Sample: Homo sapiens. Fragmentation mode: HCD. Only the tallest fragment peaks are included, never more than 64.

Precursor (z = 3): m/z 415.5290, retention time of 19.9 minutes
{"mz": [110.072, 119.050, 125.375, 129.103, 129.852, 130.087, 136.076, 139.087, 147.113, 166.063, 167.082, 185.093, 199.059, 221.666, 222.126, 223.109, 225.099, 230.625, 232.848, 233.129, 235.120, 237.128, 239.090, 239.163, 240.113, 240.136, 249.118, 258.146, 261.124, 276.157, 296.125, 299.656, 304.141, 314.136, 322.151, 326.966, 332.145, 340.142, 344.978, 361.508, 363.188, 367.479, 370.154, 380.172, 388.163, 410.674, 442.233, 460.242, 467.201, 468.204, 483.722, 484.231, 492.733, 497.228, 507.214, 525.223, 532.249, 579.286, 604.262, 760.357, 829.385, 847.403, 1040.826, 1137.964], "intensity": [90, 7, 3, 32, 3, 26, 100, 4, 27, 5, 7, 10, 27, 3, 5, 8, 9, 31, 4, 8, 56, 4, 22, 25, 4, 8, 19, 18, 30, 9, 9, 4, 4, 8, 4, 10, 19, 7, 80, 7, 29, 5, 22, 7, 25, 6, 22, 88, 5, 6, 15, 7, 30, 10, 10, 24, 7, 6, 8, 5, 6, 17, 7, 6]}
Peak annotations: 110.072 (imm H); 129.103 (y1-H2O); 130.087 (y1-NH3); 136.076 (imm Y); 147.113 (y1); 167.082 (internal PS-H2O); 185.093 (internal PS); 225.099 (internal HS); 230.625 (y4^2); 233.129 (a2); 235.120 (internal PH); 258.146 (y2-H2O); 261.124 (b2); 276.157 (y2); 296.125 (internal PSE-H2O); 304.141 (internal PHS-H2O); 314.136 (internal PSE); 322.151 (internal PHS); 363.188 (y3); 370.154 (internal HSY-H2O); 380.172 (b3-H2O); 388.163 (internal HSY); 442.233 (y4-H2O); 460.242 (y4); 467.201 (b4-H2O); 483.722 (y8-H2O^2); 492.733 (y8^2); 525.223 (internal HSYH); 532.249 (y9-H2O^2); 579.286 (y5-H2O); 829.385 (y7-H2O); 847.403 (y7)
Assignment: YPHSYHPSEK - near certain
PTMs: none
Chemical formula: C57H77N15O17
Monoisotopic mass: 1243.5622 Da
Matched intensity: 69%
From protein: Neuropilin-1 (NRP1, O14786)
Organism: Homo sapiens
Measured neutral mass: 1243.565 Da
Order not fixed by the main ion series: Y1-P2, S4-H6